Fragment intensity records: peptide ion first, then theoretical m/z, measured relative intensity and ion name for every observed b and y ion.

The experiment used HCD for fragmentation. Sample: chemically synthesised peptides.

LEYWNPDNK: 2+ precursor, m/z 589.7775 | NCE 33
147.113 17 "y1", 243.134 65 "b2", 261.156 37 "y2", 294.143 4 "y5^2", 376.183 8 "y3", 387.182 2 "y6^2", 406.197 8 "b3", 473.235 100 "y4",
587.278 40 "y5", 592.277 2 "b4", 706.320 2 "b5", 773.358 25 "y6", 918.399 1 "b7", 936.421 39 "y7", 1065.464 10 "y8"

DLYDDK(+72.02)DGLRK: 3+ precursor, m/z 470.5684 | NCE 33
147.113 74 "y1", 229.118 47 "b2", 303.214 21 "y2", 394.735 39 "y6^2", 452.248 50 "y7^2", 473.319 100 "y4", 509.762 64 "y8^2", 588.346 71 "y5",
591.293 53 "y9^2", 788.462 38 "y6", 903.489 54 "y7", 1018.516 58 "y8"

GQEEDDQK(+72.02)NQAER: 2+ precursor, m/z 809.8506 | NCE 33
175.119 79 "y1", 186.087 16 "b2", 304.162 100 "y2", 315.130 12 "b3", 558.726 13 "b9^2"

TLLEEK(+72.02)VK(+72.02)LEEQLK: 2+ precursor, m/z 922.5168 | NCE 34
147.113 27 "y1", 215.139 100 "b2", 260.197 15 "y2", 328.223 17 "b3", 388.255 15 "y3", 443.250 15 "b7^2", 457.266 9 "b4", 517.298 23 "y4",
586.308 8 "b5", 646.341 36 "y5", 759.425 35 "y6", 786.424 6 "b6", 959.541 81 "y7", 1058.609 56 "y8", 1258.725 32 "y9", 1387.768 25 "y10",
1516.810 24 "y11", 1629.895 12 "y12"

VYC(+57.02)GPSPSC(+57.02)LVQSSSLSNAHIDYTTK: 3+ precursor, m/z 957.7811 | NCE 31
147.113 37 "y1", 248.160 28 "y2", 263.139 74 "b2", 349.208 22 "y3", 423.170 49 "b3", 439.224 13 "y7^2", 480.191 13 "b4", 512.271 42 "y4",
531.764 6 "y9^2", 575.280 12 "y10^2", 577.244 5 "b5", 627.298 36 "y5", 631.822 1 "y11^2", 664.276 12 "b6", 740.383 33 "y6", 762.370 8 "y14^2",
826.400 16 "y15^2", 848.361 1 "b8", 875.934 4 "y16^2", 877.441 29 "y7", 932.476 22 "y17^2", 948.479 25 "y8", 1008.391 2 "b9", 1012.491 9 "y18^2",
1056.007 6 "y19^2", 1062.521 12 "y9", 1104.534 100 "y20^2", 1148.050 6 "y21^2", 1149.553 61 "y10", 1180.536 3 "b22^2", 1196.576 31 "y22^2", 1220.544 5 "b11",
1225.087 56 "y23^2", 1262.638 13 "y11", 1305.102 17 "y24^2", 1349.670 10 "y12", 1436.702 15 "y13", 1523.734 29 "y14", 1651.792 14 "y15", 1863.945 2 "y17"